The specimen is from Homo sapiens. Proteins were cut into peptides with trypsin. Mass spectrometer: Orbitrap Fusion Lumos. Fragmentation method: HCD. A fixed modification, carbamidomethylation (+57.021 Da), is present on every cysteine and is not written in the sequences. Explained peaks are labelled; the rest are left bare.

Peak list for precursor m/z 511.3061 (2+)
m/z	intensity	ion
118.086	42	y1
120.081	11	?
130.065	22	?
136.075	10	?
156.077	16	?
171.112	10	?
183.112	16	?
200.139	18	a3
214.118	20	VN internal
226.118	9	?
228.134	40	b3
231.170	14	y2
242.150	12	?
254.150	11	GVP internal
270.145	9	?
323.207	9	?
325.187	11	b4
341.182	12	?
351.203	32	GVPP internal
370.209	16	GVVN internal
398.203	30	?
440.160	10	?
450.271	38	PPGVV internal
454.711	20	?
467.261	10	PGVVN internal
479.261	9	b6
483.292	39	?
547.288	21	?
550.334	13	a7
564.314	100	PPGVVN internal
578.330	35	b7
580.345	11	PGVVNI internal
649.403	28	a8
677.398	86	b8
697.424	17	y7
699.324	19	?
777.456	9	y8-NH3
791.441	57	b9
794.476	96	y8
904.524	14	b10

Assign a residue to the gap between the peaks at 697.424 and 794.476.
Observed 97.052, residue mass 97.053, matched to proline (P).

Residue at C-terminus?
Valine, written V.

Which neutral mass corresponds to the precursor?
1020.598 Da, found by subtracting 1.00728 from the m/z and multiplying the difference by 2.

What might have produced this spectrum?
AGVPPGVVNIV
Chance of being right: 99%

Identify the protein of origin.
2-aminomuconic semialdehyde dehydrogenase (ALDH8A1, Q9H2A2), residues 197 to 207.

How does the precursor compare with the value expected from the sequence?
Error +0.8 ppm vs. calculated m/z 511.3057.

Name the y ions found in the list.
y1, y2, y7 and y8.